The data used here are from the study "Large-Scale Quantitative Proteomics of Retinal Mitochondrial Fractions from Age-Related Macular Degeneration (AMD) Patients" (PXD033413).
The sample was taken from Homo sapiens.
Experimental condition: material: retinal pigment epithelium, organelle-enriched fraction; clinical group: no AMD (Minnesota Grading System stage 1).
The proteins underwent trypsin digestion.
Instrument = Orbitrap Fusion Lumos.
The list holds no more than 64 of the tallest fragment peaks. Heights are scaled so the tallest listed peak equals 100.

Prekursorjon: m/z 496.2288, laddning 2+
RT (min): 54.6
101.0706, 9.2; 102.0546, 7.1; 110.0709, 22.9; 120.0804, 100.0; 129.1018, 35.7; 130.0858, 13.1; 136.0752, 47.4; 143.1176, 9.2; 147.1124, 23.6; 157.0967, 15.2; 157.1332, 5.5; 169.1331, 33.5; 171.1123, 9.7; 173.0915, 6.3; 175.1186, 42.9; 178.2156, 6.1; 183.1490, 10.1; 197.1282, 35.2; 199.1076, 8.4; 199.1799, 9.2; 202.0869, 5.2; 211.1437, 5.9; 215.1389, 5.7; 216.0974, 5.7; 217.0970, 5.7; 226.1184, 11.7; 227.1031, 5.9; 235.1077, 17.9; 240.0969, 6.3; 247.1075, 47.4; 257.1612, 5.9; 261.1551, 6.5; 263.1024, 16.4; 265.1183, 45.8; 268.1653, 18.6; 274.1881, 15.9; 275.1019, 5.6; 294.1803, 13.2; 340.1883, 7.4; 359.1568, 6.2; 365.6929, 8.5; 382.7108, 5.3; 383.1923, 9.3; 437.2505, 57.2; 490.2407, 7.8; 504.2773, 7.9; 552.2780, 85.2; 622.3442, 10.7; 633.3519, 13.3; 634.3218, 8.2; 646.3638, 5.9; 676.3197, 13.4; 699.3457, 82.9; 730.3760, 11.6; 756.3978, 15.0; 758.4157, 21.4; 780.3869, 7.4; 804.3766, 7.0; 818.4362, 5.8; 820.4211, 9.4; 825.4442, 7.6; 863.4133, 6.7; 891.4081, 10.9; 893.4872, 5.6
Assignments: {"175.1186": "y1 +R", "274.1881": "y2 +V", "437.2505": "y3 +Y", "552.2780": "y4 +D", "699.3457": "y5 +F", "257.1612": "y2-NH3", "275.1019": "b2-H2O", "102.0546": "a1", "265.1183": "a2", "235.1077": "FD-CO internal", "263.1024": "FD internal", "120.0804": "immonium F", "136.0752": "immonium Y"}
Proposed peptide: EYFDYVR
Chance of being right: 99%
Also possible: -
Monoisotopic mass: 990.4447 Da; Share of listed intensity explained: 47%; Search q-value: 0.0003